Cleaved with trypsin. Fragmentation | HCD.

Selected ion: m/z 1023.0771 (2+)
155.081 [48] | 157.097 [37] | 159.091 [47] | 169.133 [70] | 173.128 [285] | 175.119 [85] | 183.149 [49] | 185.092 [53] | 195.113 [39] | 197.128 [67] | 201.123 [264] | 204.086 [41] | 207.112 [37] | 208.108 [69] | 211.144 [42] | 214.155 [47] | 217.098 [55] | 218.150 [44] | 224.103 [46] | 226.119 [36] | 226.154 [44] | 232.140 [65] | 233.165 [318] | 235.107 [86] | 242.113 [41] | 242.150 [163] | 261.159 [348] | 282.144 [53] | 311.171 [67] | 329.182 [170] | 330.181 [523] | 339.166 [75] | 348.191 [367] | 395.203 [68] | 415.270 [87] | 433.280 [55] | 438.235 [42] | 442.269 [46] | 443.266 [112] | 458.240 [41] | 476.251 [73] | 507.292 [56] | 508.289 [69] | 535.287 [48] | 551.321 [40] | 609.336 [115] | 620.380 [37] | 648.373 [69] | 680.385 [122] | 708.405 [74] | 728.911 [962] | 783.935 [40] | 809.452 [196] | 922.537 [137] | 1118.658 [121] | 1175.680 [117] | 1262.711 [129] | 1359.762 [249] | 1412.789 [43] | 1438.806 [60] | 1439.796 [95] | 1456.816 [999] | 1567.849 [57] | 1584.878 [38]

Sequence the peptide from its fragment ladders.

For precursor m/z 1023.0771 and charge 2+: neutral mass 2044.140 Da.

y series (read from the C-terminus; start 19.018, water plus a proton):
y1 175.119: +156.101 = R
y2 232.140: +57.021 = G
y3 395.203: +163.063 = Y
y4 508.289: +113.086 = L/I
y5 609.336: +101.047 = T
y6 708.405: +99.069 = V
y7 809.452: +101.047 = T
y8 922.537: +113.085 = L/I
y10 1118.658: +196.121 = a gap, perhaps P + V
y11 1175.680: +57.022 = G
y12 1262.711: +87.031 = S
y13 1359.762: +97.051 = P
y14 1456.816: +97.054 = P
y15 1584.878: +128.062 = Q
Mass difference, last y ion to MH+: 460.27 = an unread stretch

Stepping through the b ions from the N-terminus, beginning from a proton (1.007):
b2 261.159: +260.152 = a gap, perhaps F + L/I
b3 348.191: +87.032 = S

From b 348.191, y 1584.878 and the neutral mass: 113.09 = L/I

Sequence with mass gaps: <gap 260.152>SLQPPSG<gap 196.121>LTVTLYGR. Each L may be isoleucine.

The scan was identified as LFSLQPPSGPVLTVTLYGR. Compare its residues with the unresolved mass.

260.152 = LF (calculated 260.152)
196.121 = PV (calculated 196.121)
The peptide's calculated mass is 2044.136 Da.

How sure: secure, 99%
Annotation: int. GP (155.081), int. PS-CO (157.097), int. PV-CO (169.133), int. SL-CO (173.128), y1 (175.119), int. PS (185.092), int. PP (195.113), int. PV (197.128), int. SL (201.123), int. FS-CO (207.112), int. LQ-CO (214.155), int. FS-H2O (217.098), int. PSG-H2O (224.103), int. QP (226.119), y2 (232.140), a2 (233.165), int. FS (235.107), int. PSG (242.113), int. LQ (242.150), b2 (261.159), int. PPS (282.144), int. SLQ-H2O (311.171), int. SLQ (329.182), b3-H2O (330.181), int. PPSG (339.166), b3 (348.191), y3 (395.203), int. PSGPV (438.235), b4-H2O (443.266), int. FSLQ (476.251), y4 (508.289), int. PPSGPV (535.287), y10-NH3^2 (551.321), y5 (609.336), y13^2 (680.385), y6 (708.405), y14^2 (728.911), y15-H2O^2 (783.935), y7 (809.452), y8 (922.537), y10 (1118.658), y11 (1175.680), y12 (1262.711), y13 (1359.762), y14-H2O (1438.806), y14-NH3 (1439.796), y14 (1456.816), y15-NH3 (1567.849), y15 (1584.878)